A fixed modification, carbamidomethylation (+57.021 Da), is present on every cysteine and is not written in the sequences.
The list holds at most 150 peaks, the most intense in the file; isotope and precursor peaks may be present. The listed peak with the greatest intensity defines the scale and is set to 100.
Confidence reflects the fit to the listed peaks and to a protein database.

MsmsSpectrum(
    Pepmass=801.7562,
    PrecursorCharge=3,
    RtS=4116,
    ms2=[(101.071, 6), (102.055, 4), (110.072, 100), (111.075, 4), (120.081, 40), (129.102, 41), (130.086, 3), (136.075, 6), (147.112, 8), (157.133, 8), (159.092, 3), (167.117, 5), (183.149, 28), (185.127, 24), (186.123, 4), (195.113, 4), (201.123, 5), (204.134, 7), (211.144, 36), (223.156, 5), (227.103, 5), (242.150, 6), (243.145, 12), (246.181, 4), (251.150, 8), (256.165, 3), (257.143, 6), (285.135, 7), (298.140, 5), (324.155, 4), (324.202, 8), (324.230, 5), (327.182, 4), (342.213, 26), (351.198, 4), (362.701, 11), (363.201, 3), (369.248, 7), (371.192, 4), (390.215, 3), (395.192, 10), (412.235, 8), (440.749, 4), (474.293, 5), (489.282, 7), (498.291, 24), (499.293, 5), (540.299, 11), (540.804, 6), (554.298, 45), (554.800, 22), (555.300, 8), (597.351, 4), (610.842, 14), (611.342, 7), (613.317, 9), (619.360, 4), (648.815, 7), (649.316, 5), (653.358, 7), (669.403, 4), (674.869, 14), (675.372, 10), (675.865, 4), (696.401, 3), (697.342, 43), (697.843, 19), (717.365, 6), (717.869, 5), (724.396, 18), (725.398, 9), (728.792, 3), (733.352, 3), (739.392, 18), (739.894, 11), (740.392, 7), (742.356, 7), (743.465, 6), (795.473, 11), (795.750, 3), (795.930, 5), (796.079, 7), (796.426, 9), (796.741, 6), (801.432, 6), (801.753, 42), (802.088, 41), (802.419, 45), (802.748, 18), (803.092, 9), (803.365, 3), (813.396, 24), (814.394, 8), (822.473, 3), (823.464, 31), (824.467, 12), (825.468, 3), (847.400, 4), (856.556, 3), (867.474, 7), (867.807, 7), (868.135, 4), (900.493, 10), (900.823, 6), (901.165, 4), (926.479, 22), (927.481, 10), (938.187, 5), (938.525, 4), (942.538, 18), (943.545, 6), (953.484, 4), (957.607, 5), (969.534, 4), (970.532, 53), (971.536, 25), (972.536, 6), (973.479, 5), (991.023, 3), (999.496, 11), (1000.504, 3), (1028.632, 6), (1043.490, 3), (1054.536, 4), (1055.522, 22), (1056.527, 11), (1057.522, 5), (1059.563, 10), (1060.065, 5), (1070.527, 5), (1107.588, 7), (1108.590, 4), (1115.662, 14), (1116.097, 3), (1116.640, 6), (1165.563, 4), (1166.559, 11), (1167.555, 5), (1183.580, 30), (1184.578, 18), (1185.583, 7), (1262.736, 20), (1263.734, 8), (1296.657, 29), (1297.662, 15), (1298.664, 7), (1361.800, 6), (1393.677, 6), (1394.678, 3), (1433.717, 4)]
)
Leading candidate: R[Label:13C(6)15N(4)]TSAQVAVFHLQEIAEDELAR[Label:13C(6)15N(4)]
Confidence in the match: firm
Modified residues: a heavy SILAC label on R1 and a heavy SILAC label on R21
Calculated monoisotopic mass: 2402.2457 Da
Bonds covered: 15 of 20
Source protein: Zinc finger protein 512B (ZNF512B, Q96KM6)
Observed mass: 2402.247 Da
Fragment assignments: 101.071 -> immonium Q | 102.055 -> immonium E | 110.072 -> immonium H | 111.075 -> immonium H M+1 | 120.081 -> immonium F | 167.117 -> y1-H2O | 185.127 -> y1 | 223.156 -> int. HL-CO | 242.150 -> int. LQ | 251.150 -> int. HL | 256.165 -> y2 | 285.135 -> int. FH | 327.182 -> b6²⁺ | 362.701 -> b7²⁺ | 363.201 -> b7²⁺ M+1 | 369.248 -> y3 | 371.192 -> int. LQE | 412.235 -> b8²⁺ | 498.291 -> y4 | 499.293 -> y4 M+1 | 610.842 -> b11²⁺ | 611.342 -> b11²⁺ M+1 | 613.317 -> y5 | 653.358 -> b6 | 674.869 -> b12²⁺ | 675.372 -> b12²⁺ M+1 | 696.401 -> a7 | 717.365 -> y12²⁺ | 717.869 -> y12²⁺ M+1 | 724.396 -> b7 | 725.398 -> b7 M+1 | 739.392 -> b13²⁺ | 739.894 -> b13²⁺ M+1 | 740.392 -> b13²⁺ M+2 | 742.356 -> y6 | 795.473 -> a8 | 795.750 -> precursor-H2O³⁺ | 795.930 -> b14²⁺ | 796.079 -> precursor-NH3³⁺ | 801.753 -> precursor³⁺ | 802.088 -> precursor³⁺ M+1 | 802.419 -> precursor³⁺ M+2 | 802.748 -> precursor³⁺ M+3 | 813.396 -> y7 | 814.394 -> y7 M+1 | 823.464 -> b8 | 824.467 -> b8 M+1 | 825.468 -> b8 M+2 | 926.479 -> y8 | 927.481 -> y8 M+1 | 942.538 -> a9 | 943.545 -> a9 M+1 | 953.484 -> b17²⁺ | 970.532 -> b9 | 971.536 -> b9 M+1 | 972.536 -> b9 M+2 | 1055.522 -> y9 | 1056.527 -> y9 M+1 | 1057.522 -> y9 M+2 | 1107.588 -> b10 | 1108.590 -> b10 M+1 | 1165.563 -> y10-H2O | 1166.559 -> y10-NH3 | 1167.555 -> y10-NH3 M+1 | 1183.580 -> y10 | 1184.578 -> y10 M+1 | 1185.583 -> y10 M+2 | 1296.657 -> y11 | 1297.662 -> y11 M+1 | 1298.664 -> y11 M+2 | 1433.717 -> y12

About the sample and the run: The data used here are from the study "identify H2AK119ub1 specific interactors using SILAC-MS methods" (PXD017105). Sample species: Homo sapiens. Sample details: strain: HEK293T; material: nuclear extract pull-down; extract: mononucleosome pull-down, in-gel digest; bait: H2AK119ub1 mononucleosome and unmodified H2A mononucleosome mixed. The digesting enzyme was trypsin. Fragmentation was carried out by HCD, with Q Exactive as the instrument.